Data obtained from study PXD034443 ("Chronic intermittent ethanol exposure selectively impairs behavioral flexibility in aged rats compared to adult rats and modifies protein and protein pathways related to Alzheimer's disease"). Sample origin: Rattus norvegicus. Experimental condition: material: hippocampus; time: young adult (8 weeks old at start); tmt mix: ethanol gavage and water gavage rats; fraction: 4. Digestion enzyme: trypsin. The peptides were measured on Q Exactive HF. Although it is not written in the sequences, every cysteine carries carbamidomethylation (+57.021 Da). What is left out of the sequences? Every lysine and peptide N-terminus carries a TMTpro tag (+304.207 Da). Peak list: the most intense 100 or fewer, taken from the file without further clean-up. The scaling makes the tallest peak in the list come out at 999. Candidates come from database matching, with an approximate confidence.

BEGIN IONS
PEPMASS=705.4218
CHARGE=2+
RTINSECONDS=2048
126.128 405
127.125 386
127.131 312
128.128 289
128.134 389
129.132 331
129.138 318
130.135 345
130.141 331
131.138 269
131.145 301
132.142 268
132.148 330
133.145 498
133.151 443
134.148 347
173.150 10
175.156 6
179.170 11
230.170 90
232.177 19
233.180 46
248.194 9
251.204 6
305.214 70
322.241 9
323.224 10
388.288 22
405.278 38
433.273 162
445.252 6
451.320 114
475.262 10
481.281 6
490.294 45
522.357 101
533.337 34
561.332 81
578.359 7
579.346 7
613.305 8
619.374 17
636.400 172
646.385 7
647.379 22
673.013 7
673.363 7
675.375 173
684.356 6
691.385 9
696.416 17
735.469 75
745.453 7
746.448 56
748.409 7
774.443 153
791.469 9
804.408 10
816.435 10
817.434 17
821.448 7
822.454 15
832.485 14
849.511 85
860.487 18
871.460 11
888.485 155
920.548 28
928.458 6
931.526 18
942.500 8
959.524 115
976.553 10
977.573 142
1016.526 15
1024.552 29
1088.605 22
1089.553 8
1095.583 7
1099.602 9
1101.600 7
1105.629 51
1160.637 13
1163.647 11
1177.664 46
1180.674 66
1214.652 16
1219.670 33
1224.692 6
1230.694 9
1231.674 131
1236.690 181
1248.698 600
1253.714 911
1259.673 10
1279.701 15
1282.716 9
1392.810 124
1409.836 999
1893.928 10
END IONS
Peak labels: y1 +K (451.320) | y2 +A (522.357) | y3 +N (636.400) | y4 +V (735.469) | y5 +N (849.511) | y6 +A (920.548) | y7 +G (977.573) | b1 +Q (433.273) | b2 +G (490.294) | b3 +A (561.332) | b4 +N (675.375) | b5 +V (774.443) | b6 +N (888.485) | b7 +A (959.524) | y3-17 (619.374) | y5-17 (832.485) | b6-17 (871.460) | b7-17 (942.500) | a1 (405.278) | a3 (533.337) | a4 (647.379) | a5 (746.448) | a6 (860.487) | a7 (931.526) | prec-18(2+) (696.416) | prec (1409.836) | whole tag (305.214) | tag reporter (126.128) | tag reporter (127.125) | tag reporter (127.131) | tag reporter (128.128) | tag reporter (128.134) | tag reporter (129.132) | tag reporter (129.138) | tag reporter (130.135) | tag reporter (130.141) | tag reporter (131.138) | tag reporter (131.145) | tag reporter (132.142) | tag reporter (132.148) | tag reporter (133.145) | tag reporter (133.151) | tag reporter (134.148)
ID: QGANVNAK
Chance of being right: 99%
Modifications: only the fixed ones | Error: +0.5 ppm | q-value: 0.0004 | Precursor neutral mass: 1408.829 Da | Order not shown by the fragments: none